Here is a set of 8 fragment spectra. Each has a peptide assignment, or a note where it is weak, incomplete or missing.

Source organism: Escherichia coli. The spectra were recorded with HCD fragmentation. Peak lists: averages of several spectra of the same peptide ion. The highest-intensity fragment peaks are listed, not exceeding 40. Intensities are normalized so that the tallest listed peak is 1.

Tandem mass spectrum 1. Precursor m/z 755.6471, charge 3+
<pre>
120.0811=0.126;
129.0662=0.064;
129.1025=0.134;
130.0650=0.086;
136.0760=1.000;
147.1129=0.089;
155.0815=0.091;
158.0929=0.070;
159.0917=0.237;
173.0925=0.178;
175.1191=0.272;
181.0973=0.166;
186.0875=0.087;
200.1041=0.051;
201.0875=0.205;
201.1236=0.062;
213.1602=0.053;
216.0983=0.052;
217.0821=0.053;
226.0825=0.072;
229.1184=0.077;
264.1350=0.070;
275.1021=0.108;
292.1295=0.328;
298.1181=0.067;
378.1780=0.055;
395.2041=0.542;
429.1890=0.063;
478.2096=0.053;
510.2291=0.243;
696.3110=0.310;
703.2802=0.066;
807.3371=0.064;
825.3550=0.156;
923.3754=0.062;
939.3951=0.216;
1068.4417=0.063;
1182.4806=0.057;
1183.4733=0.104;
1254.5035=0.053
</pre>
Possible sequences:
* YQWQNYGAAN(+0.98)ENEWDGYR (85%)
* YQWQN(+0.98)YGAANENEWDGYR (10%)
Share of listed intensity explained: 72%
Organism: Escherichia coli
Annotated peaks, assuming the first: 129.0662 is internal-GA; 136.0760 is Imm-Y; 158.0929 is y1-NH3; 159.0917 is Imm-W; 175.1191 is y1; 200.1041 is internal-GAA; 264.1350 is a2; 275.1021 is b2-NH3; 292.1295 is b2; 378.1780 is y3-NH3; 395.2041 is y3; 429.1890 is internal-WQN; 478.2096 is b3; 510.2291 is y4; 696.3110 is y5; 703.2802 is b5-NH3; 807.3371 is y6-H2O; 825.3550 is y6; 923.3754 is b7-NH3; 939.3951 is y7; 1068.4417 is y8; 1183.4733 is y9; 1254.5035 is y10

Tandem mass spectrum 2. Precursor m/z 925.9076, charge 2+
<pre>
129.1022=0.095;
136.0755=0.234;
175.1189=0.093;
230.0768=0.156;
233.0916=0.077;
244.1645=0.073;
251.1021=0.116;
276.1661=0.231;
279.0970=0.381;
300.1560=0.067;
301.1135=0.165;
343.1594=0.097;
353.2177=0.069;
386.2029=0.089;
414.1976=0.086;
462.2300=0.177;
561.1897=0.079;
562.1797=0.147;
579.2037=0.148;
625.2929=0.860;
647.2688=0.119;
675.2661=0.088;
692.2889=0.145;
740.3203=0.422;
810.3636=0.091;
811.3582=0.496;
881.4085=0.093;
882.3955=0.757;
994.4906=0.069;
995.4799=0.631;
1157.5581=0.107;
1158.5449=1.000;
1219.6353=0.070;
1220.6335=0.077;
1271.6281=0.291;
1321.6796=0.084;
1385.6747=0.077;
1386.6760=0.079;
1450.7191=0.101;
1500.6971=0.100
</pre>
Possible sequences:
* YDAN(+0.98)N(+0.98)IYLAAN(+0.98)YGETR (99%)
Share of listed intensity explained: 71%
Organism: Escherichia coli
Annotated peaks: 136.0755 is Imm-Y; 175.1189 is y1; 251.1021 is a2; 276.1661 is y2; 279.0970 is b2; 462.2300 is y4; 562.1797 is b5-H2O; 625.2929 is y5; 675.2661 is b6-H2O; 740.3203 is y6; 811.3582 is y7; 882.3955 is y8; 995.4799 is y9; 1158.5449 is y10; 1271.6281 is y11

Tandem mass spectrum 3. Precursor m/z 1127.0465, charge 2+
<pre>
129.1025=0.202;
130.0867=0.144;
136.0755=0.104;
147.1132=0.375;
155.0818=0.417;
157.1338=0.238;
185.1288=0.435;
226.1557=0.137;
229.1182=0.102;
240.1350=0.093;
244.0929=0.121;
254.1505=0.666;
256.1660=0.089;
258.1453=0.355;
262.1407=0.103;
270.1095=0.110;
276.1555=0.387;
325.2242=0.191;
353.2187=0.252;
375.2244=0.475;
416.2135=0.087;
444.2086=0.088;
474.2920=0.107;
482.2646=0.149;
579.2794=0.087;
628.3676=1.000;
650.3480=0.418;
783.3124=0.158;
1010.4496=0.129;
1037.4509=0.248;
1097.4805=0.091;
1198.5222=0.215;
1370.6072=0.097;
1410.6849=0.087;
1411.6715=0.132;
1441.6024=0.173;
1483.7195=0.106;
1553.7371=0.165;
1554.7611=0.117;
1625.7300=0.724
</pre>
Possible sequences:
* IAAGDTSNLGDTSTLADPGVVEK with a sodium ion in place of a proton (+21.982 Da); the site is not settled (90%)
Organism: Escherichia coli
Annotated peaks: 129.1025 is y1-H2O; 130.0867 is y1-NH3; 147.1132 is y1; 155.0818 is internal-PG; 157.1338 is a2; 185.1288 is b2; 229.1182 is internal-VE; 254.1505 is internal-PGV; 256.1660 is b3; 258.1453 is y2-H2O; 270.1095 is internal-DPG; 276.1555 is y2; 353.2187 is internal-PGVV; 375.2244 is y3; 416.2135 is internal-TSNL; 474.2920 is y4; 482.2646 is internal-PGVVE; 628.3676 is y6; 1037.4509 is b11; 1625.7300 is b17

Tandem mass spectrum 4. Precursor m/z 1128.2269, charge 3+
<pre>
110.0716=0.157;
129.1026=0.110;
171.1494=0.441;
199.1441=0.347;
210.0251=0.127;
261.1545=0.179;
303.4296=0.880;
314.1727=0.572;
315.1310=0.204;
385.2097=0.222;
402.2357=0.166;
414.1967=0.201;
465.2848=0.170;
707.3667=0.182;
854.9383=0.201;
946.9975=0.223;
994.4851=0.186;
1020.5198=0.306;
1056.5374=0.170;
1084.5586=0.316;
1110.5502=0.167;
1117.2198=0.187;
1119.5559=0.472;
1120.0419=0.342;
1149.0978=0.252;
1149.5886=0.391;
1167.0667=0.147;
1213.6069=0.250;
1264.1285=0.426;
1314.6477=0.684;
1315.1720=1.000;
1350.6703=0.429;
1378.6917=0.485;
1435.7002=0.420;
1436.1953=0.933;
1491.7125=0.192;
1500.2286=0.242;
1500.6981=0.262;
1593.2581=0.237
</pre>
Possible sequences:
* VVDAQNGATTEEGAFALSRPLQAGAFN(+0.98)YTLNR (65%)
* VVDAQNGATTEEGAFALSRPLQAGAFNYTLN(+0.98)R (25%)
Annotated peaks, assuming the first: 171.1494 is a2; 199.1441 is b2; 314.1727 is b3; 315.1310 is internal-DAQ; 385.2097 is b4; 402.2357 is y3; 414.1967 is internal-VDAQ; 854.9383 is y15 2+; 946.9975 is y17 2+; 1020.5198 is y18 2+; 1084.5586 is y20 2+; 1119.5559 is b22-H2O 2+; 1120.0419 is b22-NH3 2+; 1149.0978 is y21 2+; 1149.5886 is y21 2+ isotope; 1213.6069 is y22 2+; 1264.1285 is y23 2+; 1314.6477 is y24 2+; 1350.6703 is y12-H2O; 1378.6917 is y26 2+; 1435.7002 is y27 2+; 1436.1953 is y27 2+ isotope

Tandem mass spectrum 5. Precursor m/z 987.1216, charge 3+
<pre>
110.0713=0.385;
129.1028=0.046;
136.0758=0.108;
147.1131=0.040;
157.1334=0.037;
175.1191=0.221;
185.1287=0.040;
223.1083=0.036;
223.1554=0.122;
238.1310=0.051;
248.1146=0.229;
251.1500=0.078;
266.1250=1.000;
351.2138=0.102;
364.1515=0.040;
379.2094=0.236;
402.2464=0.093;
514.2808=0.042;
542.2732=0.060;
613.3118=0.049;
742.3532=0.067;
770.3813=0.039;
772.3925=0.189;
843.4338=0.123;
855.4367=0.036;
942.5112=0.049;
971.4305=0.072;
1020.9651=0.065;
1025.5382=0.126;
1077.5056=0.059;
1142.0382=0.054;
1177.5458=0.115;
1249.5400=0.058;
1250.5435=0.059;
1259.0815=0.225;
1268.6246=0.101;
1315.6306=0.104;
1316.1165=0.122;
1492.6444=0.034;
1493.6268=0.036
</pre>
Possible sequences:
* GAHIYAEIVGYGATSDGADM(+15.99)VAPSGEGAVR + a sodium ion in place of a proton (+21.982 Da) (site open) (90%)
Organism: Escherichia coli
Annotated peaks: 110.0713 is Imm-H; 136.0758 is Imm-Y; 175.1191 is y1; 223.1554 is internal-HI-CO; 238.1310 is a3; 248.1146 is b3-H2O; 251.1500 is internal-HI; 266.1250 is b3; 351.2138 is a4; 364.1515 is internal-YAE; 379.2094 is b4; 402.2464 is y4; 514.2808 is a5; 542.2732 is b5; 613.3118 is b6; 742.3532 is b7; 772.3925 is y8; 843.4338 is y9; 855.4367 is b8; 1025.5382 is y11-CH4SO; 1268.6246 is y14-CH4SO

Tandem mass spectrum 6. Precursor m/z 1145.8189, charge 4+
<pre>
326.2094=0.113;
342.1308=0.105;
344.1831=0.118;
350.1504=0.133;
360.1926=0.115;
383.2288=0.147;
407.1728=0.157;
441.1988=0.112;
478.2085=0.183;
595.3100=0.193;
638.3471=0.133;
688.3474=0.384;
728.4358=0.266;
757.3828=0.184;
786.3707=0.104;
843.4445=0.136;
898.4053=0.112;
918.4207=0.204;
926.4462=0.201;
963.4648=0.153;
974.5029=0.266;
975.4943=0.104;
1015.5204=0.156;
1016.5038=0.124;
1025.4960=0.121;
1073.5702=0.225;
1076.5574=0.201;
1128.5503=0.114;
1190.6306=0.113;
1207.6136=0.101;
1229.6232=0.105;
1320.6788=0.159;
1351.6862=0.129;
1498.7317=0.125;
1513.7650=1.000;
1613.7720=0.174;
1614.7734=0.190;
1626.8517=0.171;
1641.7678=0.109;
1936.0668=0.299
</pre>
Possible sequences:
* YWGAPIPMVTLEDGTVMPTPDDQ(+0.98)LPVILPEDVVM(+15.99)DGINSPIK (50%)
* YWGAPIPMVTLEDGTVM(+15.99)PTPDDQLPVILPEDVVMDGIN(+0.98)SPIK (10%)
Annotated peaks, assuming the first: 342.1308 is internal-PED; 344.1831 is internal-TLE; 350.1504 is b2; 407.1728 is b3; 441.1988 is internal-PEDV; 478.2085 is b4; 688.3474 is b6; 728.4358 is y7; 843.4445 is y8; 1015.5204 is b9; 1229.6232 is b11; 1351.6862 is y25-NH3 2+; 1613.7720 is b15-H2O; 1614.7734 is b15-H2O isotope

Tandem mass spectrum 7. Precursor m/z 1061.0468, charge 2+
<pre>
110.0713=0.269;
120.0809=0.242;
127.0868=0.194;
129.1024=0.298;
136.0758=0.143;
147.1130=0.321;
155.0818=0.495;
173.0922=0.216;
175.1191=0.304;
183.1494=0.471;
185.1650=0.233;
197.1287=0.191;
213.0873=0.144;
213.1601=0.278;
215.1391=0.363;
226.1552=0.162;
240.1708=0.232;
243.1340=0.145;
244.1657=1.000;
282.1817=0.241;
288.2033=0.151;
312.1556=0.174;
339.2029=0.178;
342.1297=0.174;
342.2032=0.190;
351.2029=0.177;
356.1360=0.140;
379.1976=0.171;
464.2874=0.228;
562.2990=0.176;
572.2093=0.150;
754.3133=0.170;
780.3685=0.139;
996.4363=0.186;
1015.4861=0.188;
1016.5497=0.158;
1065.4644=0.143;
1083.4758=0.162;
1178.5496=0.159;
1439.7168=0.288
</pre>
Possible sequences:
* EIGPLATPDVLHW(+31.99)TDSLPK (90%)
Share of listed intensity explained: 45%
Organism: Escherichia coli
Annotated peaks: 110.0713 is Imm-H; 129.1024 is y1-H2O; 147.1130 is y1; 215.1391 is a2; 226.1552 is y2-H2O; 243.1340 is b2; 244.1657 is y2; 282.1817 is internal-PLA; 312.1556 is internal-PDV; 339.2029 is internal-GPLA; 379.1976 is b4-H2O; 562.2990 is internal-PDVLH; 572.2093 is internal-HW(+31.99)TD; 780.3685 is internal-PDVLHW(+31.99); 1015.4861 is y8; 1439.7168 is y12

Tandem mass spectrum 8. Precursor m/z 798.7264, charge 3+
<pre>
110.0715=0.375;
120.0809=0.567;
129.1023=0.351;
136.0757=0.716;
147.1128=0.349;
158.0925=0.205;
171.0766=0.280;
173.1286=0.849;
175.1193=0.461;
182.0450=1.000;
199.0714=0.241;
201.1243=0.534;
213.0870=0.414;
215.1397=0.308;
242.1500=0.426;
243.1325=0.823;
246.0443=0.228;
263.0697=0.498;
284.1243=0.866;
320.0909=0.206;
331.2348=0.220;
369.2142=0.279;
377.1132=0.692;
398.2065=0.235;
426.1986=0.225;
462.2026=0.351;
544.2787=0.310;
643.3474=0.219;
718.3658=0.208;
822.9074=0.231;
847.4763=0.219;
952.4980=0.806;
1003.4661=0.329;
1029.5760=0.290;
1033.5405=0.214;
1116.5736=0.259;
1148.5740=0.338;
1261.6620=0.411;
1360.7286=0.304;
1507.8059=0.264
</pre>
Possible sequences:
* DM(+15.99)GGLPDALF(+0.98)VIDADHEHIAIK (90%)
Share of listed intensity explained: 38%
Organism: Escherichia coli
Annotated peaks: 110.0715 is Imm-H; 120.0809 is Imm-F; 129.1023 is y1-H2O; 147.1128 is y1; 199.0714 is b2-CH4SO; 263.0697 is b2; 284.1243 is internal-PDA; 320.0909 is b3; 331.2348 is y3; 377.1132 is b4; 426.1986 is b5-CH4SO; 847.4763 is y7; 1033.5405 is y9; 1148.5740 is y10; 1261.6620 is y11; 1360.7286 is y12